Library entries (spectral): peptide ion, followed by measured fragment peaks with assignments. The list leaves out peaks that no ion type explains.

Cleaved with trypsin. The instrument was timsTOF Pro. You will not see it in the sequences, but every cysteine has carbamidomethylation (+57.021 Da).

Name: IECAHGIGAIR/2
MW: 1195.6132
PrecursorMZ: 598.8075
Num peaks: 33
215.1331 3 a2
243.1277 4 b2
271.1706 6 y2-NH3
359.2358 3 y3
361.1155 5 internal ECA
362.2118 22 y7++
397.7285 7 y8++
403.1599 13 b3
416.2536 16 y4
426.1524 4 internal CAHG
474.1949 6 b4
477.7443 46 y9++
529.3398 22 y5
533.2634 12 y10-H2O++
542.2654 33 y10++
583.2576 17 a5
586.3597 100 y6
589.8015 5 parent-H2O++
590.2956 4 parent-NH3++
611.2562 15 b5
640.2782 4 a6
668.2734 18 b6
706.3876 4 y7-NH3
723.4152 73 y7
753.3662 5 a7
777.4347 3 y8-NH3
781.3591 7 b7
794.4543 40 y8
838.3763 4 b8
909.4135 5 b9
937.4576 5 y9-NH3
954.4803 36 y9
1083.5260 13 y10
Match confidence: very high, 99%